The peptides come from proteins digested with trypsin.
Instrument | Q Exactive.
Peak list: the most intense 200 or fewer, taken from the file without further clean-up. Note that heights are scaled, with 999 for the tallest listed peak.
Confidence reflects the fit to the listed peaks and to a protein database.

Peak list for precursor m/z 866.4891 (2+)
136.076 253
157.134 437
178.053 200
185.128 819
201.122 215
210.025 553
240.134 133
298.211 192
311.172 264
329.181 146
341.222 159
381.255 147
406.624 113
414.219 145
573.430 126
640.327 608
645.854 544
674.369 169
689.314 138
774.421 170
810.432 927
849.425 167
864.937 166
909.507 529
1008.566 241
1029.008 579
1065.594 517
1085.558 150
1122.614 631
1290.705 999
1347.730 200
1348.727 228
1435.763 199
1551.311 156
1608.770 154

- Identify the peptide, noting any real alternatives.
  AILSGPAGGVVGIASTAYK
Probability: 0.99

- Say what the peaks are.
  1290.705 y14, 810.432 y8, 185.128 b2, 1122.614 y12, 640.327 y6, 645.854 y14^2, 909.507 y9, 1065.594 y11, 157.134 a2, 136.076 imm(Y), 1008.566 y10, 1348.727 y15+i, 201.122 int LS, 1347.730 y15, 298.211 b3, 774.421 y17^2, 674.369 y15^2, 329.181 int GIAS

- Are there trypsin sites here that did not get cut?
  No.

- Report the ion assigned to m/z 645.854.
  m/z 645.854: y14^2, the last 14 residues (PAGGVVGIASTAYK), charge 2+.

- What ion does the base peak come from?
  That's y14 at m/z 1290.705, in other words the last 14 residues (PAGGVVGIASTAYK), charge 1+.